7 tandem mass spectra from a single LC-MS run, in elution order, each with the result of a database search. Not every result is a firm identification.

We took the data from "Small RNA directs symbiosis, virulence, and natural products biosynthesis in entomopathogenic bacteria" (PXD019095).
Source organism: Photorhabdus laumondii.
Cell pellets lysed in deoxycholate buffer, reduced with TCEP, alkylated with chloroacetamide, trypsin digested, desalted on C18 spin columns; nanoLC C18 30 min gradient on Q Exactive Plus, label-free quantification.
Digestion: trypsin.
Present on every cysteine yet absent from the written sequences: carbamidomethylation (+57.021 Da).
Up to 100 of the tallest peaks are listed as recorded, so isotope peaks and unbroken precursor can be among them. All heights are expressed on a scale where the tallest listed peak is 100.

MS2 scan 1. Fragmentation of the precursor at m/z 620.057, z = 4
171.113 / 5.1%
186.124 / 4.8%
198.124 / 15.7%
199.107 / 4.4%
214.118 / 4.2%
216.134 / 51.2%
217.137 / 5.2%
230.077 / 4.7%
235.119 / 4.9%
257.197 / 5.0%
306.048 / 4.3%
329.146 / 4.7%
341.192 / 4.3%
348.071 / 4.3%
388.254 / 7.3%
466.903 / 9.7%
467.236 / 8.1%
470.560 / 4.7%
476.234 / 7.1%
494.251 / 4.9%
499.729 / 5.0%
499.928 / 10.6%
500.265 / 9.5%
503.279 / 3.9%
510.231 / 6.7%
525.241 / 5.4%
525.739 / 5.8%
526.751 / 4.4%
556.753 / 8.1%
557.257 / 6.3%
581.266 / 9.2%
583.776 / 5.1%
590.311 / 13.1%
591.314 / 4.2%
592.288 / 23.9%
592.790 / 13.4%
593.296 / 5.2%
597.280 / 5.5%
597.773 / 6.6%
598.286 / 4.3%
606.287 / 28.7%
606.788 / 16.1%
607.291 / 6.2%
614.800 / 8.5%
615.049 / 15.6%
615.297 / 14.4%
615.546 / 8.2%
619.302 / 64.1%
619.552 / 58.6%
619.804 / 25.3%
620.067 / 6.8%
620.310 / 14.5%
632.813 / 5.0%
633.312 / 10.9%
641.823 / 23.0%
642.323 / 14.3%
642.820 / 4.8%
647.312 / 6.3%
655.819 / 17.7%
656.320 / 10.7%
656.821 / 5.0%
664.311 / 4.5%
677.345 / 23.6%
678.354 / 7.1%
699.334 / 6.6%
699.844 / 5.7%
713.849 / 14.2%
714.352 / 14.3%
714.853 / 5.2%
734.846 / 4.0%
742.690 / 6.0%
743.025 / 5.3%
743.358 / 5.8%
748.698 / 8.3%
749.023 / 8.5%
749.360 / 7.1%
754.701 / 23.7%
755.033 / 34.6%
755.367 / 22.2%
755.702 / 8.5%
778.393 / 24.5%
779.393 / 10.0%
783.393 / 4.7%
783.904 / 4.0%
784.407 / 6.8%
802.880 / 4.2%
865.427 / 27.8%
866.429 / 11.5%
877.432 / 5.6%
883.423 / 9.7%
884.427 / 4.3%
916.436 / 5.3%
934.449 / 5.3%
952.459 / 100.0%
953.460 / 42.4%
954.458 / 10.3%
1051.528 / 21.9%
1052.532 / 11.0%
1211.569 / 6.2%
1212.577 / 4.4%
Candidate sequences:
- SKPSTSHASSKN(+0.98)NVVSSTSSDQLK, 0.60
- SKPSTSHASSKNN(+0.98)VVSSTSSDQLK, 0.35
The site of the modification is ambiguous.
Fragment annotation, taking the likeliest candidate:
internal-NV-CO: 186.124
b2-H2O: 198.124
b2-NH3: 199.107
internal-NV: 214.118
b2: 216.134
b2+i: 217.137
internal-N(+0.98)N: 230.077
internal-N(+0.98)NV: 329.146
y3: 388.254
b14³⁺: 476.234
y4: 503.279
internal-PSTSH: 510.231
internal-PSTSHA: 581.266
y5: 590.311
y5+i: 591.314
y12²⁺: 632.813
b13²⁺: 664.311
y6: 677.345
y6+i: 678.354
b14²⁺: 713.849
b14²⁺+i: 714.352
b14²⁺+2i: 714.853
y22³⁺: 754.701
y22³⁺+i: 755.033
y22³⁺+2i: 755.367
y22³⁺+3i: 755.702
y7: 778.393
y7+i: 779.393
y8: 865.427
y8+i: 866.429
b9: 883.423
b9+i: 884.427
y9-H2O: 934.449
y9: 952.459
y9+i: 953.460
y9+2i: 954.458
y10: 1051.528
y10+i: 1052.532

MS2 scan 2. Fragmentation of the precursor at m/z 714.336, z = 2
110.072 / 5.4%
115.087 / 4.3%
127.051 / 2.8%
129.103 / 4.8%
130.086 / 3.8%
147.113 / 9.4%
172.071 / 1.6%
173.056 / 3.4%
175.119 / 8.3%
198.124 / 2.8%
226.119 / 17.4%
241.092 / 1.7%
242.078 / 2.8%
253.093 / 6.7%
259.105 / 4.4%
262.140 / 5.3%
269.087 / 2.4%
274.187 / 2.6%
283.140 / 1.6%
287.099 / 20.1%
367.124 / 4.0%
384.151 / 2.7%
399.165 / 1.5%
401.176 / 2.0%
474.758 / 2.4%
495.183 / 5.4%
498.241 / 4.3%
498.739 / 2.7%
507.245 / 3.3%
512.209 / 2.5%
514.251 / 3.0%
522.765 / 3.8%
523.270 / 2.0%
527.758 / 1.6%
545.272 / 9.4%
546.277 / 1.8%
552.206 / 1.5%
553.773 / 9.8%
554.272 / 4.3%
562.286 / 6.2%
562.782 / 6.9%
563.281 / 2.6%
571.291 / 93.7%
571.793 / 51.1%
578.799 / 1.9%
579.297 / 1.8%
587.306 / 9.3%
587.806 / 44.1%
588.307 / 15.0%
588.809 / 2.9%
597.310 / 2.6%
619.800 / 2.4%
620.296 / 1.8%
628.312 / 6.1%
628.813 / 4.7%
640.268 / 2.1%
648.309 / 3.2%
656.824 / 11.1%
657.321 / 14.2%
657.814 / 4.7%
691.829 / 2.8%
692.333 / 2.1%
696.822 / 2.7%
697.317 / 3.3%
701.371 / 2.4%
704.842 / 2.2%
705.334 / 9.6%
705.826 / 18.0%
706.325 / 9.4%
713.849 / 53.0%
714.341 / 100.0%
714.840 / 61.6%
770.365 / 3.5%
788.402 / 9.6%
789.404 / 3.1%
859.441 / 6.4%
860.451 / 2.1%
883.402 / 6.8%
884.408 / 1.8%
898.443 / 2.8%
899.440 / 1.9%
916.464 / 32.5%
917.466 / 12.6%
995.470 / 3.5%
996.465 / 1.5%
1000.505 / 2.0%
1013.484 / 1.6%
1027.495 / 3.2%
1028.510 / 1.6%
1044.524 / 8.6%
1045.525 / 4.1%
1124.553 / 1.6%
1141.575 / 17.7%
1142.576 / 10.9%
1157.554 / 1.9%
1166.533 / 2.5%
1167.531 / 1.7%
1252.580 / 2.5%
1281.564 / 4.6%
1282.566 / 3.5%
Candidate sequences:
- N(+0.98)GNPQGASRPWDK, 0.95
Fragment annotation:
y1-H2O: 129.103
y1-NH3: 130.086
y1: 147.113
internal-GN: 172.071
b2: 173.056
internal-PQ-CO: 198.124
internal-PQ: 226.119
a3: 259.105
y2: 262.140
b3-H2O: 269.087
internal-PQG: 283.140
b3: 287.099
b4-NH3: 367.124
b4: 384.151
internal-PWD: 399.165
b5-NH3: 495.183
b5: 512.209
y9-NH3²⁺: 514.251
y9²⁺: 522.765
y9²⁺+i: 523.270
y4: 545.272
y4+i: 546.277
b6-NH3: 552.206
y10-H2O²⁺: 562.286
y10-NH3²⁺: 562.782
y10-NH3²⁺+i: 563.281
y10²⁺: 571.291
y10²⁺+i: 571.793
internal-PQGASR: 597.310
y11-NH3²⁺: 619.800
y11-NH3²⁺+i: 620.296
y11²⁺: 628.312
y11²⁺+i: 628.813
b7: 640.268
y12-NH3²⁺: 648.309
y12²⁺: 656.824
y12²⁺+i: 657.321
y12²⁺+2i: 657.814
y5: 701.371
precursor-H2O²⁺: 705.334
precursor-NH3²⁺: 705.826
precursor-NH3²⁺+i: 706.325
precursor²⁺: 714.341
precursor²⁺+i: 714.840
y6: 788.402
y6+i: 789.404
y7: 859.441
y7+i: 860.451
b9: 883.402
b9+i: 884.408
y8: 916.464
y8+i: 917.466
y9-NH3: 1027.495
y9-NH3+i: 1028.510
y9: 1044.524
y9+i: 1045.525
y10-NH3: 1124.553
y10: 1141.575
y10+i: 1142.576
b11: 1166.533
b11+i: 1167.531
b12: 1281.564
b12+i: 1282.566

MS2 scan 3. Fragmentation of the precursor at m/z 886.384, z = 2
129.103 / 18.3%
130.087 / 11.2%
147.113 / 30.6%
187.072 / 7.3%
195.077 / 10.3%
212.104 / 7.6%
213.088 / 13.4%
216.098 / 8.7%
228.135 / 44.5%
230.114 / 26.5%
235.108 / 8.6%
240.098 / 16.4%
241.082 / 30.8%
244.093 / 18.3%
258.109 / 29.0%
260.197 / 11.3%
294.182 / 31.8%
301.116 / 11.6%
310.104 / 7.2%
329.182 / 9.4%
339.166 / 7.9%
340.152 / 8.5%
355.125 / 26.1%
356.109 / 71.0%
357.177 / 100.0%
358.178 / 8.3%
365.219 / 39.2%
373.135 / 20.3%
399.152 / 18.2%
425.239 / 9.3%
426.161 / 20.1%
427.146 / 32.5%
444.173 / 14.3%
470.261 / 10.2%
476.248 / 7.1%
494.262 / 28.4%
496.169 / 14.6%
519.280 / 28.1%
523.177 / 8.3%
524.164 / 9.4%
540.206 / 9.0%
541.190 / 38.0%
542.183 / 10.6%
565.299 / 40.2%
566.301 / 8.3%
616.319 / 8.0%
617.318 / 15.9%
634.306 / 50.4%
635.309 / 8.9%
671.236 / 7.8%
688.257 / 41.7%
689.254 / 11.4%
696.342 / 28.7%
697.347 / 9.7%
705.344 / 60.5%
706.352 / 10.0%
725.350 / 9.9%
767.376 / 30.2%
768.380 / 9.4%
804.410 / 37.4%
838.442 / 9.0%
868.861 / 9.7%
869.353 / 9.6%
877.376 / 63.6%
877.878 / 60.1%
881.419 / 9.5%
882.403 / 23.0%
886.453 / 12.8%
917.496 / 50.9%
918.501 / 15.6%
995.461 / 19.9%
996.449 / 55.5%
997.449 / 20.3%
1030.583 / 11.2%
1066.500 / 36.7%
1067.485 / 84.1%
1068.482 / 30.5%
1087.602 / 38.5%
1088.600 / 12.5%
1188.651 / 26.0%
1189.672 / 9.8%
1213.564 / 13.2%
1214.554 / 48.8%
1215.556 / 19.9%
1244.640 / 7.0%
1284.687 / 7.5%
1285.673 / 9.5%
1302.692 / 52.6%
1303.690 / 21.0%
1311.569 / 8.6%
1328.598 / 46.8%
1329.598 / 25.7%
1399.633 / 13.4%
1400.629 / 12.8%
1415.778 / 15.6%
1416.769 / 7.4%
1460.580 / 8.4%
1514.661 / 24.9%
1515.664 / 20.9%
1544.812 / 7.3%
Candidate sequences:
- QEDANFANN(+0.98)AMAEAFK, 0.80
- QEDANFAN(+0.98)NAMAEAFK, 0.20
The site of the modification is ambiguous.
Fragment annotation, taking the likeliest candidate:
y1-H2O: 129.103
y1-NH3: 130.087
y1: 147.113
internal-DA: 187.072
a2: 230.114
b2-H2O: 240.098
b2-NH3: 241.082
b2: 258.109
y2: 294.182
internal-DAN: 301.116
b3-H2O: 355.125
b3-NH3: 356.109
y3: 365.219
b3: 373.135
b4-H2O: 426.161
b4-NH3: 427.146
b4: 444.173
y4-H2O: 476.248
y4: 494.262
b5-H2O: 540.206
b5-NH3: 541.190
y5: 565.299
y5+i: 566.301
b6-NH3: 688.257
b6-NH3+i: 689.254
y6: 696.342
y6+i: 697.347
y7: 767.376
y7+i: 768.380
precursor-H2O²⁺: 877.376
precursor-H2O²⁺+i: 877.878
y8: 882.403
y9: 996.449
y9+i: 997.449
y10: 1067.485
y10+i: 1068.482
y11: 1214.554
y11+i: 1215.556
y12-NH3: 1311.569
y12: 1328.598
y12+i: 1329.598
y13: 1399.633
y13+i: 1400.629
b14-H2O: 1460.580
y14: 1514.661
y14+i: 1515.664

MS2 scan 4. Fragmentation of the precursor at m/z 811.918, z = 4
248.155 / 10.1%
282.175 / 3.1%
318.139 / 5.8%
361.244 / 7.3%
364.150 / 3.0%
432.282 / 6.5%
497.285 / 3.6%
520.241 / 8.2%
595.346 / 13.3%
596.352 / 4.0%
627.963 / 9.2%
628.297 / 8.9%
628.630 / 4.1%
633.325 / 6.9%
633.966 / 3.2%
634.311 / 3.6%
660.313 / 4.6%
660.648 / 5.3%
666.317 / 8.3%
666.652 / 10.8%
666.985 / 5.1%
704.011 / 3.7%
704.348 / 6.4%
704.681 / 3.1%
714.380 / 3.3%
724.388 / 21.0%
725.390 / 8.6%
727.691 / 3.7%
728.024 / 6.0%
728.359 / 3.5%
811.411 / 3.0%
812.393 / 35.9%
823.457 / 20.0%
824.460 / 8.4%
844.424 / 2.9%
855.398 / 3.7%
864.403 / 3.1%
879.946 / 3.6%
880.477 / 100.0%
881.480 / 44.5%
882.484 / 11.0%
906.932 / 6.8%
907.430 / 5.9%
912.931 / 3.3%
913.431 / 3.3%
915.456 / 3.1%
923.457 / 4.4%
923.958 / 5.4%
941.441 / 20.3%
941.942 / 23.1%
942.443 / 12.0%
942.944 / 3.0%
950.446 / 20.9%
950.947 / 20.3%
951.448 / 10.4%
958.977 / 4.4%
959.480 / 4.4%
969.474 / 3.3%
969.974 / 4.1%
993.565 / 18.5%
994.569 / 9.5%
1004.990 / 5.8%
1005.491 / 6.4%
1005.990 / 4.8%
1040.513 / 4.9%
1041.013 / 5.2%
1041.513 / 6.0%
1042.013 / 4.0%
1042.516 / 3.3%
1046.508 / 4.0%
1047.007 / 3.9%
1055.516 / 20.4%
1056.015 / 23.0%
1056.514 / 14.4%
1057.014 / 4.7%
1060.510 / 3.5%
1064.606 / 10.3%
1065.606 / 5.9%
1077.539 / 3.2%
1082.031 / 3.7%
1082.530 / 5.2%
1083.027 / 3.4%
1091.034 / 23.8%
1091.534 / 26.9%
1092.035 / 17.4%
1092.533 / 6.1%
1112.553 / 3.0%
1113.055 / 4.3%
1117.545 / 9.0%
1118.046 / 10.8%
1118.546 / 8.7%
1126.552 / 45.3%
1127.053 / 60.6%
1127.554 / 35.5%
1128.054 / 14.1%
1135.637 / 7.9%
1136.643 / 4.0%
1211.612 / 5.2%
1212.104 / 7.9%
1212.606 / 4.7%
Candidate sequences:
- ATYSATNTHLKN(+0.98)HDTGVSPLAAIGVEYAITK, 0.90
Fragment annotation:
y3: 361.244
internal-EYA: 364.150
y4: 432.282
y9²⁺: 497.285
y5: 595.346
y5+i: 596.352
b18³⁺: 633.966
b18³⁺+i: 634.311
b19³⁺: 666.317
b19³⁺+i: 666.652
b19³⁺+2i: 666.985
b20³⁺: 704.011
b20³⁺+i: 704.348
b20³⁺+2i: 704.681
y6: 724.388
y6+i: 725.390
b21³⁺: 727.691
b21³⁺+i: 728.024
b21³⁺+2i: 728.359
y7: 823.457
y7+i: 824.460
y8: 880.477
y8+i: 881.480
y8+2i: 882.484
b17²⁺: 906.932
b17²⁺+i: 907.430
b18-H2O²⁺: 941.441
b18-H2O²⁺+i: 941.942
b18-H2O²⁺+2i: 942.443
b18-H2O²⁺+3i: 942.944
b18²⁺: 950.446
b18²⁺+i: 950.947
b18²⁺+2i: 951.448
y9: 993.565
y9+i: 994.569
b20-H2O²⁺: 1046.508
b20-H2O²⁺+i: 1047.007
b20²⁺: 1055.516
b20²⁺+i: 1056.015
b20²⁺+2i: 1056.514
b20²⁺+3i: 1057.014
b10: 1060.510
y10: 1064.606
y10+i: 1065.606
b21-H2O²⁺: 1082.031
b21-H2O²⁺+i: 1082.530
b21-H2O²⁺+2i: 1083.027
b21²⁺: 1091.034
b21²⁺+i: 1091.534
b21²⁺+2i: 1092.035
b21²⁺+3i: 1092.533
b22-H2O²⁺: 1117.545
b22-H2O²⁺+i: 1118.046
b22-H2O²⁺+2i: 1118.546
b22²⁺: 1126.552
b22²⁺+i: 1127.053
b22²⁺+2i: 1127.554
b22²⁺+3i: 1128.054
y11: 1135.637
y11+i: 1136.643
b24²⁺: 1211.612
b24²⁺+i: 1212.104
b24²⁺+2i: 1212.606

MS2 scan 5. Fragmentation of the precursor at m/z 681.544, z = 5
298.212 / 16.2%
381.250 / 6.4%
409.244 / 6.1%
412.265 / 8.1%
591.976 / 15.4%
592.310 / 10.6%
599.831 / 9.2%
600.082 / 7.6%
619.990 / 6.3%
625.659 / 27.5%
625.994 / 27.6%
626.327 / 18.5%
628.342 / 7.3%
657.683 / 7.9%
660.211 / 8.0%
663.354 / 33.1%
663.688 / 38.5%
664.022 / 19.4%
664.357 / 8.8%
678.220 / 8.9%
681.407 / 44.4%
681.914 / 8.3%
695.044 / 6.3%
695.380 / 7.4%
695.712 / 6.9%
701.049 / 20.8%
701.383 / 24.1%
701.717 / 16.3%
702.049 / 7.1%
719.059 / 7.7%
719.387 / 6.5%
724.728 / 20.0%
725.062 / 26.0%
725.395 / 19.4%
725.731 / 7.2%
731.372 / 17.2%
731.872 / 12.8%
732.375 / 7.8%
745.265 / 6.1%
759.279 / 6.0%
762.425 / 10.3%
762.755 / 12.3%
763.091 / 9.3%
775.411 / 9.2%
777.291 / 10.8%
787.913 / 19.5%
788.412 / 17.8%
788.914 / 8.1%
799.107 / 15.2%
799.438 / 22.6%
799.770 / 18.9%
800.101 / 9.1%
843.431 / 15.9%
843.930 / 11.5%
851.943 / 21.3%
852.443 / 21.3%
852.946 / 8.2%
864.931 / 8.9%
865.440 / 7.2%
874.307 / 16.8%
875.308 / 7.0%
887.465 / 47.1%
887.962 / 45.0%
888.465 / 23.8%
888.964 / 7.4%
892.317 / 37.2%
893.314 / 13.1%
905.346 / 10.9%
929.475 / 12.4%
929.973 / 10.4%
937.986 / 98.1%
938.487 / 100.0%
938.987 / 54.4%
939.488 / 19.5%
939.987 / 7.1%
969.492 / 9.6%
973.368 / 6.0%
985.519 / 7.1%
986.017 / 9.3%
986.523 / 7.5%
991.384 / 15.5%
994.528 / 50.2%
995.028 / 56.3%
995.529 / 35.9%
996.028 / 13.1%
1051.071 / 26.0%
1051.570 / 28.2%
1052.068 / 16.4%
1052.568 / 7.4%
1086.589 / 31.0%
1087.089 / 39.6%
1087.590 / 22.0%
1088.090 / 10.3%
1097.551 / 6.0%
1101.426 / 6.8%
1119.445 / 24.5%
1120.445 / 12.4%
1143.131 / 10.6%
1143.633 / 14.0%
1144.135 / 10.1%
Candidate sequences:
- DVN(+0.98)DSGSSEVQIALLTAQINHLQGHFSEHKK, 0.98
Fragment annotation:
internal-IAL: 298.212
y3: 412.265
y15³⁺: 591.976
y15³⁺+i: 592.310
y16³⁺: 625.659
y16³⁺+i: 625.994
y16³⁺+2i: 626.327
y5: 628.342
y17³⁺: 663.354
y17³⁺+i: 663.688
y17³⁺+2i: 664.022
y17³⁺+3i: 664.357
y18³⁺: 701.049
y18³⁺+i: 701.383
y18³⁺+2i: 701.717
y18³⁺+3i: 702.049
y19³⁺: 724.728
y19³⁺+i: 725.062
y19³⁺+2i: 725.395
y19³⁺+3i: 725.731
y12²⁺: 731.372
y12²⁺+i: 731.872
y12²⁺+2i: 732.375
b8-H2O: 745.265
y20³⁺: 762.425
y20³⁺+i: 762.755
y20³⁺+2i: 763.091
y6: 775.411
y13²⁺: 787.913
y13²⁺+i: 788.412
y13²⁺+2i: 788.914
y14-NH3²⁺: 843.431
y14-NH3²⁺+i: 843.930
y14²⁺: 851.943
y14²⁺+i: 852.443
y14²⁺+2i: 852.946
b9-H2O: 874.307
b9-H2O+i: 875.308
y15²⁺: 887.465
y15²⁺+i: 887.962
y15²⁺+2i: 888.465
y15²⁺+3i: 888.964
b9: 892.317
b9+i: 893.314
y16-NH3²⁺: 929.475
y16-NH3²⁺+i: 929.973
y16²⁺: 937.986
y16²⁺+i: 938.487
y16²⁺+2i: 938.987
y16²⁺+3i: 939.488
y8: 969.492
b10-H2O: 973.368
y17-H2O²⁺: 985.519
y17-H2O²⁺+i: 986.017
y17-H2O²⁺+2i: 986.523
b10: 991.384
y17²⁺: 994.528
y17²⁺+i: 995.028
y17²⁺+2i: 995.529
y17²⁺+3i: 996.028
y18²⁺: 1051.071
y18²⁺+i: 1051.570
y18²⁺+2i: 1052.068
y18²⁺+3i: 1052.568
y19²⁺: 1086.589
y19²⁺+i: 1087.089
y19²⁺+2i: 1087.590
y19²⁺+3i: 1088.090
y9: 1097.551
b11-H2O: 1101.426
b11: 1119.445
b11+i: 1120.445
y20²⁺: 1143.131
y20²⁺+i: 1143.633
y20²⁺+2i: 1144.135

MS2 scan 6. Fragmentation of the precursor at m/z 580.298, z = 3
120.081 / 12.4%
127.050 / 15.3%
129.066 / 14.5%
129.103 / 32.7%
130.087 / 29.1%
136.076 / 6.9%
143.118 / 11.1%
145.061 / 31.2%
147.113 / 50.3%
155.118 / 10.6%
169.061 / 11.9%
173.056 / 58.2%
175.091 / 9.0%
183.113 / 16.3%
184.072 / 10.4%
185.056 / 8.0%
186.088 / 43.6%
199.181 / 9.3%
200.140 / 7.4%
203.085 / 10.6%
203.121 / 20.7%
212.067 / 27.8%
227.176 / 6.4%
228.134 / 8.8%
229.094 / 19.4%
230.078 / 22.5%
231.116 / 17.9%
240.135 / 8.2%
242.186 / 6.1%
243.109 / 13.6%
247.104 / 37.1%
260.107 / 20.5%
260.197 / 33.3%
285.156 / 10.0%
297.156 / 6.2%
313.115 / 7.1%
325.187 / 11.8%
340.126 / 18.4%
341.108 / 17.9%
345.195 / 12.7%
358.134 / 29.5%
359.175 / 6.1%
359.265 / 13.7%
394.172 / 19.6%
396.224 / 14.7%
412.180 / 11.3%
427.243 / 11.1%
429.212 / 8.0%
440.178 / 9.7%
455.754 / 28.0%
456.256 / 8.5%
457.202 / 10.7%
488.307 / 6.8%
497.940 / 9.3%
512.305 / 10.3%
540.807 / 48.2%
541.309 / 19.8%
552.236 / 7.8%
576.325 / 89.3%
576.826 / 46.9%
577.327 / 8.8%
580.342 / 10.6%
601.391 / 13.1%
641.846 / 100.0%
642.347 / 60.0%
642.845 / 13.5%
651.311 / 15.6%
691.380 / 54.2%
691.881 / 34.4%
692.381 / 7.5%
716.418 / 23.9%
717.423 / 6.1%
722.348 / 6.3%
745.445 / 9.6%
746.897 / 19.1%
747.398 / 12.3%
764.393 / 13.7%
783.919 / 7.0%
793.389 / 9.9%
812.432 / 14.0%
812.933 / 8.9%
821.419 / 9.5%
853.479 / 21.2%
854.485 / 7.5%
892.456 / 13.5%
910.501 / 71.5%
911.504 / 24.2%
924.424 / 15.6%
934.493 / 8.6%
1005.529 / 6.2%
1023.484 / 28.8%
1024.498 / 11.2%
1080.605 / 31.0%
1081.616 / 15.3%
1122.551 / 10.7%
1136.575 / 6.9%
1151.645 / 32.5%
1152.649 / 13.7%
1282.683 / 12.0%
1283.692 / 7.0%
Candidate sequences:
- N(+0.98)GGQVMAGIGHDLEVIK, 0.98
Fragment annotation:
internal-AG: 129.066
y1-H2O: 129.103
y1-NH3: 130.087
a2: 145.061
y1: 147.113
b2: 173.056
internal-MA-CO: 175.091
internal-GQ: 186.088
internal-QV-CO: 200.140
internal-MA: 203.085
internal-VM-CO: 203.121
b3-H2O: 212.067
internal-QV: 228.134
b3: 230.078
internal-VM: 231.116
y2-H2O: 242.186
internal-GGQ: 243.109
internal-MAG: 260.107
y2: 260.197
internal-GQV: 285.156
b4-H2O: 340.126
b4-NH3: 341.108
b4: 358.134
internal-QVM: 359.175
y3: 359.265
y7²⁺: 427.243
a5: 429.212
b5-NH3: 440.178
y8²⁺: 455.754
y8²⁺+i: 456.256
b5: 457.202
y4: 488.307
y10²⁺: 540.807
y10²⁺+i: 541.309
y11²⁺: 576.325
y11²⁺+i: 576.826
y11²⁺+2i: 577.327
y5: 601.391
y12²⁺: 641.846
y12²⁺+i: 642.347
y12²⁺+2i: 642.845
y13²⁺: 691.380
y13²⁺+i: 691.881
y13²⁺+2i: 692.381
y6: 716.418
y6+i: 717.423
y14-NH3²⁺: 746.897
y14-NH3²⁺+i: 747.398
y15²⁺: 783.919
y16²⁺: 812.432
y16²⁺+i: 812.933
y7: 853.479
y7+i: 854.485
y8: 910.501
y8+i: 911.504
y10: 1080.605
y10+i: 1081.616
y11: 1151.645
y11+i: 1152.649
y12: 1282.683
y12+i: 1283.692

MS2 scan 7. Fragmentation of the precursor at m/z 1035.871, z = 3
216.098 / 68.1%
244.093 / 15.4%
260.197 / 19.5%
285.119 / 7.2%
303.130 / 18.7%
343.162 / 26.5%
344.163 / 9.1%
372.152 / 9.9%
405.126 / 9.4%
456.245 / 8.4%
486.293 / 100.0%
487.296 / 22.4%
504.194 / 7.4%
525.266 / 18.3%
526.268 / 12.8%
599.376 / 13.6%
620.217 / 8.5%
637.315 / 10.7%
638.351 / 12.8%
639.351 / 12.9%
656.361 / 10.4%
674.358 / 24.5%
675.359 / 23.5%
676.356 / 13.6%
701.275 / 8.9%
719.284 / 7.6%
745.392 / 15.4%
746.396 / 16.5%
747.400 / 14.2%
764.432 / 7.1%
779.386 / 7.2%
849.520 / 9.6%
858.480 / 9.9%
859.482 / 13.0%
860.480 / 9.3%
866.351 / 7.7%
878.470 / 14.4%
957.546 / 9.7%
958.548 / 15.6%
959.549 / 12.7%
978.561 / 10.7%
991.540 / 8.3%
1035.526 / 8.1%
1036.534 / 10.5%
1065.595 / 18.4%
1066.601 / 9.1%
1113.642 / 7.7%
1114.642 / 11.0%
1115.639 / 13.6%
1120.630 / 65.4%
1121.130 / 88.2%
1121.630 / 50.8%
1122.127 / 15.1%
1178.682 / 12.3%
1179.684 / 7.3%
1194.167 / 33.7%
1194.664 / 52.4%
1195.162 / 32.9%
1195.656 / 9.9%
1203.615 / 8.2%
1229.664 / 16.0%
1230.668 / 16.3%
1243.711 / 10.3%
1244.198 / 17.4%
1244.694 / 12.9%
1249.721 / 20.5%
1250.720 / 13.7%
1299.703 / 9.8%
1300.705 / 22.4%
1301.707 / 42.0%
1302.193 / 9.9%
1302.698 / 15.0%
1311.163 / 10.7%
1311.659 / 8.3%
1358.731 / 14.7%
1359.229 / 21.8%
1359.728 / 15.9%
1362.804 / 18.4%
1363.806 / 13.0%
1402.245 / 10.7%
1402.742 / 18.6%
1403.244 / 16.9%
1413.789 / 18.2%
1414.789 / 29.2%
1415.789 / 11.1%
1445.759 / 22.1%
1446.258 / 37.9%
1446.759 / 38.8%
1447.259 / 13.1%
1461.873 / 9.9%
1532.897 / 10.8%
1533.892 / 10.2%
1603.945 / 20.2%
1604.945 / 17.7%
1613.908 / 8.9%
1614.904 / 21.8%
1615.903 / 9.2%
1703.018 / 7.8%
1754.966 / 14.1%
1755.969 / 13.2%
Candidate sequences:
- SQSSN(+0.98)DVFPTAMHVAAVIALSEHLIPELK, 0.95
Fragment annotation:
b2: 216.098
y2: 260.197
b3-H2O: 285.119
b3: 303.130
b4-H2O: 372.152
internal-SSN(+0.98)D: 405.126
y4: 486.293
y4+i: 487.296
y5: 599.376
b6: 620.217
internal-PTAMHV: 637.315
b7-H2O: 701.275
b7: 719.284
y7: 849.520
b8: 866.351
y8: 978.561
y9: 1065.595
y9+i: 1066.601
y21²⁺: 1120.630
y21²⁺+i: 1121.130
y21²⁺+2i: 1121.630
y21²⁺+3i: 1122.127
y10: 1178.682
y10+i: 1179.684
y22²⁺: 1194.167
y22²⁺+i: 1194.664
y22²⁺+2i: 1195.162
y22²⁺+3i: 1195.656
y23²⁺: 1243.711
y23²⁺+i: 1244.198
y23²⁺+2i: 1244.694
y11: 1249.721
y11+i: 1250.720
y25²⁺: 1358.731
y25²⁺+i: 1359.229
y25²⁺+2i: 1359.728
y12: 1362.804
y12+i: 1363.806
y26²⁺: 1402.245
y26²⁺+i: 1402.742
y26²⁺+2i: 1403.244
y27²⁺: 1445.759
y27²⁺+i: 1446.258
y27²⁺+2i: 1446.759
y27²⁺+3i: 1447.259
y13: 1461.873
y14: 1532.897
y14+i: 1533.892
y15: 1603.945
y15+i: 1604.945
y16: 1703.018